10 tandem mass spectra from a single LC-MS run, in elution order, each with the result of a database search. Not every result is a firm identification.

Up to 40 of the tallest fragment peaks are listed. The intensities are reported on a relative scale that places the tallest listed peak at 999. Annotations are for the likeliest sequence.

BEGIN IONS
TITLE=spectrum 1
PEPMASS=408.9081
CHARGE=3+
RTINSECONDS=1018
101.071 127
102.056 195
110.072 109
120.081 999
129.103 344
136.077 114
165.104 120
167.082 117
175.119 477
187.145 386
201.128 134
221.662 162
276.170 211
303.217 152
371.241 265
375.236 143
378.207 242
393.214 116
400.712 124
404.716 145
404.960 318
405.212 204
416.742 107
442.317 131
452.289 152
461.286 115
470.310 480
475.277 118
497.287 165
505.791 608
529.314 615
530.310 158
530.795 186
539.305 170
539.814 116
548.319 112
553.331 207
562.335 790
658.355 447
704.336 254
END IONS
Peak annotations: {"175.119": "y1 +R", "276.170": "y2 +T", "375.236": "y3 +V", "529.314": "y5 +AT[-18.0106]", "658.355": "y6 +E", "378.207": "y7^2+ +P", "505.791": "y9^2+ +RV", "562.335": "y10^2+ +L", "371.241": "b3 +TLR", "470.310": "b4 +V", "475.277": "b9^2+", "553.331": "y10-H2O^2+", "416.742": "b8-H2O^2+", "187.145": "a2", "442.317": "a4", "102.056": "immonium E"}
Potential peptides:
1. TLRVPEAT[-18.0106]VTR: 0.85
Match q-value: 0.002
Observed mass: 1223.702 Da

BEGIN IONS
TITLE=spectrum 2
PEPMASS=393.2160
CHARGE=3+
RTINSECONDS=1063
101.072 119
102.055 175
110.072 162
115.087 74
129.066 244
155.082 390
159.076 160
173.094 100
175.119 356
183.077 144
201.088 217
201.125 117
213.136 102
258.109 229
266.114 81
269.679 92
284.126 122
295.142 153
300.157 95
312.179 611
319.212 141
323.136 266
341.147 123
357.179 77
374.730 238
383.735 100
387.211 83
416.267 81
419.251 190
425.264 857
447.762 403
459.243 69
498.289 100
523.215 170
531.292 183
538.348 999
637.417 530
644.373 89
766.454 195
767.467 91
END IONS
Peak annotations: {"175.119": "y1 +R", "312.179": "y2 +H", "425.264": "y3 +I", "213.136": "y3^2+", "538.348": "y4 +L", "269.679": "y4^2+", "637.417": "y5 +V", "319.212": "y5^2+", "766.454": "y6 +E", "383.735": "y6^2+", "419.251": "y7^2+ +A", "447.762": "y8^2+ +G", "498.289": "y9^2+ +T", "183.077": "b2 +[-18.0106]-EA", "284.126": "b3 +T", "341.147": "b4 +G", "374.730": "y6-H2O^2+", "266.114": "b3-H2O", "323.136": "b4-H2O", "523.215": "b6-H2O", "155.082": "a2", "387.211": "precursor-H2O^3+", "101.072": "int. GA-CO", "129.066": "int. GA", "159.076": "int. TG", "173.094": "int. AT", "201.088": "int. AE", "258.109": "int. GAE", "300.157": "int. AEV", "357.179": "int. GAEV", "102.055": "immonium E", "110.072": "immonium H"}
Potential peptides:
1. [-18.0106]-EATGAEVLIHR: 0.75
Observed mass: 1176.626 Da

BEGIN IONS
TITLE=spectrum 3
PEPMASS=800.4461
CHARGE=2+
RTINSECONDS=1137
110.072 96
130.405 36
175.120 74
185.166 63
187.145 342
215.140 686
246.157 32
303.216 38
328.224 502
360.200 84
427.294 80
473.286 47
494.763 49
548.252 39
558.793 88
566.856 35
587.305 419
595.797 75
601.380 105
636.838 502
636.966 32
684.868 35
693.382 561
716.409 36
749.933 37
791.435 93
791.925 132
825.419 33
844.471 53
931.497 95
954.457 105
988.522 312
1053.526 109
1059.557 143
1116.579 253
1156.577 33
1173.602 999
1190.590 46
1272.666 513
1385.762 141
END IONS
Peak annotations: {"175.120": "y1 +R", "246.157": "y2 +A", "360.200": "y3 +N", "473.286": "y4 +I", "601.380": "y5 +K", "716.409": "y6 +D", "844.471": "y7 +Q", "931.497": "y8 +S", "988.522": "y9 +G", "494.763": "y9^2+", "1059.557": "y10 +A", "1116.579": "y11 +G", "558.793": "y11^2+", "1173.602": "y12 +G", "587.305": "y12^2+", "1272.666": "y13 +V", "636.838": "y13^2+", "1385.762": "y14 +I", "693.382": "y14^2+", "215.140": "b2 +TI", "328.224": "b3 +I", "427.294": "b4 +V", "1156.577": "y12-NH3", "684.868": "y14-NH3^2+", "187.145": "a2", "791.435": "precursor-H2O^2+"}
Potential peptides:
1. TIIVGGAGSQDKINAR: 0.99
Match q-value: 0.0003
Observed mass: 1598.878 Da

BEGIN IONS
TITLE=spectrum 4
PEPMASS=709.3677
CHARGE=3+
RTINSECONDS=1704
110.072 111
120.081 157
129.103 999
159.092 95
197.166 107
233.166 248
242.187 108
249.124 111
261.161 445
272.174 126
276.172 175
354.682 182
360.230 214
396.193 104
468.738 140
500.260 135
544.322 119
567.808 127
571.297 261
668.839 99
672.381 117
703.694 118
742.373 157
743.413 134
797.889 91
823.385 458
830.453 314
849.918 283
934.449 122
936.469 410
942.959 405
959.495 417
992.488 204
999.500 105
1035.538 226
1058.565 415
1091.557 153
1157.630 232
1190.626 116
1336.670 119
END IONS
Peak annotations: nothing assigned
Potential peptides: unassigned
Observed mass: 2125.081 Da

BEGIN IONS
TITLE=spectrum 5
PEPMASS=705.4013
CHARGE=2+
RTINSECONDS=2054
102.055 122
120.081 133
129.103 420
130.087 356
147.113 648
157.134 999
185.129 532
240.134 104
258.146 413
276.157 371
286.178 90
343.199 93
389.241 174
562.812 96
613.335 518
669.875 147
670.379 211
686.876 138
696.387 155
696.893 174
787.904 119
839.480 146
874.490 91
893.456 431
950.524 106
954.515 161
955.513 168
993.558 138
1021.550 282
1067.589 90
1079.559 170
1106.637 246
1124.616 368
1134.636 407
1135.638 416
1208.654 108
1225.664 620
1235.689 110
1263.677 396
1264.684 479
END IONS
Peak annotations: nothing assigned
Potential peptides: no reliable match
Observed mass: 1408.788 Da

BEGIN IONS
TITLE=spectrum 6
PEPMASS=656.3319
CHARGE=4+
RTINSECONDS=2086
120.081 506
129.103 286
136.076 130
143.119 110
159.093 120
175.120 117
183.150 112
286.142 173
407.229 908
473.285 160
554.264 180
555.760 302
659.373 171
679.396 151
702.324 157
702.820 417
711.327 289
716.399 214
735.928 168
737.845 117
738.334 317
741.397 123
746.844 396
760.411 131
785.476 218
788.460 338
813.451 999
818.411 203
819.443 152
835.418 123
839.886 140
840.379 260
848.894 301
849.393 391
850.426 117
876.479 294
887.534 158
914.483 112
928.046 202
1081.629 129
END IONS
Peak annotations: {"716.399": "y7", "813.451": "y8 +P", "407.229": "y8^2+", "835.418": "b7", "711.327": "b12^2+", "746.844": "b13^2+ +A", "848.894": "b15^2+ +FG", "129.103": "y1-H2O", "702.324": "b12-H2O^2+", "702.820": "b12-NH3^2+", "737.845": "b13-H2O^2+", "738.334": "b13-NH3^2+", "839.886": "b15-H2O^2+", "840.379": "b15-NH3^2+", "120.081": "immonium F", "136.076": "immonium Y", "159.093": "immonium W", "849.393": "b15^2+ isotope"}
Potential peptides:
1. QGYHVLHPMGWDAFGLPAENAAIK: 0.90
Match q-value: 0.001
Observed mass: 2621.298 Da

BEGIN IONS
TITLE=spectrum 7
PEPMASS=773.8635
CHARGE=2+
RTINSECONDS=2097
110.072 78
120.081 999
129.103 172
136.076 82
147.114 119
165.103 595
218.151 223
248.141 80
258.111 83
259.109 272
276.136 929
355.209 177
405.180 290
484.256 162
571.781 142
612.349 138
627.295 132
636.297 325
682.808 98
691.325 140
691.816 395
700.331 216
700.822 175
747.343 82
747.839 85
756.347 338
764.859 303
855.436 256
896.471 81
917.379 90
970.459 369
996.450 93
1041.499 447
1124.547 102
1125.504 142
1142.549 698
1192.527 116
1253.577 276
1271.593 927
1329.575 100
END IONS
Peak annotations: {"147.114": "y1 +K", "218.151": "y2 +A", "355.209": "y3 +H", "484.256": "y4 +E", "612.349": "y5 +K", "855.436": "y7 +NE", "970.459": "y8 +D", "1041.499": "y9 +A", "1142.549": "y10 +T", "571.781": "y10^2+", "1271.593": "y11 +E", "636.297": "y11^2+", "700.331": "y12^2+ +Q", "276.136": "b2 +FQ", "405.180": "b3 +E", "1192.527": "b10", "1329.575": "b11 +H", "129.103": "y1-H2O", "1124.547": "y10-H2O", "1253.577": "y11-H2O", "627.295": "y11-H2O^2+", "691.325": "y12-H2O^2+", "259.109": "b2-NH3", "917.379": "b8-H2O", "248.141": "a2", "764.859": "precursor-H2O^2+", "258.111": "int. QE", "110.072": "immonium H", "120.081": "immonium F"}
Potential peptides:
1. FQETADNEKEHAK: 0.99
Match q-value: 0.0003
Observed mass: 1545.712 Da

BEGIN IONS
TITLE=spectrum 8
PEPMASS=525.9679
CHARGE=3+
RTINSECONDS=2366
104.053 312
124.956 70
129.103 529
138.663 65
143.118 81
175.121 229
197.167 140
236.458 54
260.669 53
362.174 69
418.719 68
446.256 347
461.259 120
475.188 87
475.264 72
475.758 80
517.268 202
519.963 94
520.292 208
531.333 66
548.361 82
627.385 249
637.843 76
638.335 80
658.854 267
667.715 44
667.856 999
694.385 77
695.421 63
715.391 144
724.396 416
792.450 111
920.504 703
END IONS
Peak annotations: {"175.121": "y1 +R", "627.385": "y5", "667.856": "y12^2+", "724.396": "y13^2+ +I", "362.174": "b7^2+", "418.719": "b8^2+ +L", "475.264": "b9^2+ +L", "658.854": "y12-H2O^2+", "715.391": "y13-H2O^2+", "519.963": "precursor-H2O^3+", "520.292": "precursor-NH3^3+"}
Potential peptides:
1. KISAVADLLPILER with a calcium ion in place of two protons (+37.947 Da) (unlocalised): 0.40
Observed mass: 1574.882 Da

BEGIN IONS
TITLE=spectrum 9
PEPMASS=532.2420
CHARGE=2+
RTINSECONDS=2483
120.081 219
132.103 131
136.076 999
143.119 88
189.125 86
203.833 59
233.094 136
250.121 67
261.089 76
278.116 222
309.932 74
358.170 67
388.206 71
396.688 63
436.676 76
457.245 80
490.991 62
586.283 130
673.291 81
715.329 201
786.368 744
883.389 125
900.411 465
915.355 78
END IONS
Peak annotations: nothing assigned
Potential peptides: unidentified
Observed mass: 1062.469 Da

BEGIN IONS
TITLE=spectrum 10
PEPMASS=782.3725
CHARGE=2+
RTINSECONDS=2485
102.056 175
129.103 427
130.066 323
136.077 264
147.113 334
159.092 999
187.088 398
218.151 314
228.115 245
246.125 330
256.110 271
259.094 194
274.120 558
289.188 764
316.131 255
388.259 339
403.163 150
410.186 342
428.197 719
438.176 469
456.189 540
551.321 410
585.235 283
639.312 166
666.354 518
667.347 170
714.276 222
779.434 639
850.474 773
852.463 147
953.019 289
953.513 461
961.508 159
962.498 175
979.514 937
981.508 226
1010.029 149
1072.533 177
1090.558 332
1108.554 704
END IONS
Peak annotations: {"147.113": "y1 +K", "218.151": "y2 +A", "289.188": "y3 +A", "388.259": "y4 +V", "551.321": "y5 +Y", "666.354": "y6 +D", "779.434": "y7 +L", "850.474": "y8 +A", "979.514": "y9 +E", "1108.554": "y10 +E", "456.189": "b4", "585.235": "b5 +E", "714.276": "b6 +E", "129.103": "y1-H2O", "961.508": "y9-H2O", "962.498": "y9-NH3", "1090.558": "y10-H2O", "639.312": "y11-NH3^2+", "438.176": "b4-H2O", "102.056": "a1", "428.197": "a4", "228.115": "int. S[-18.0106]W-CO", "256.110": "int. S[-18.0106]W", "259.094": "int. EE", "316.131": "int. WE", "136.077": "immonium Y", "159.092": "immonium W"}
Potential peptides:
1. EAS[-18.0106]WEEALDYVAAK: 0.45
2. E[-18.0106]ASWEEALDYVAAK: 0.30
3. EASWE[-18.0106]EALDYVAAK: 0.10
Observed mass: 1562.730 Da

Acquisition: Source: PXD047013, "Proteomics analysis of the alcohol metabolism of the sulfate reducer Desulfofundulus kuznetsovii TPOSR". The biological source of the sample is Desulfofundulus sp. TPOSR. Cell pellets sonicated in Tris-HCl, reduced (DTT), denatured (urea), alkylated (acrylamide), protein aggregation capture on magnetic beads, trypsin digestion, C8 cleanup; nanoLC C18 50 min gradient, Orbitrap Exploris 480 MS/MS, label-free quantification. Conditions of this sample: strain: TPOSR (DSM 110707); genome: GCF_011393055.1; material: cells; treatment: lactate (20 mM) as electron donor; time: mid-exponential phase. The proteins had been digested by trypsin. Peptides were fragmented with HCD and the spectra were recorded on Orbitrap Exploris 480.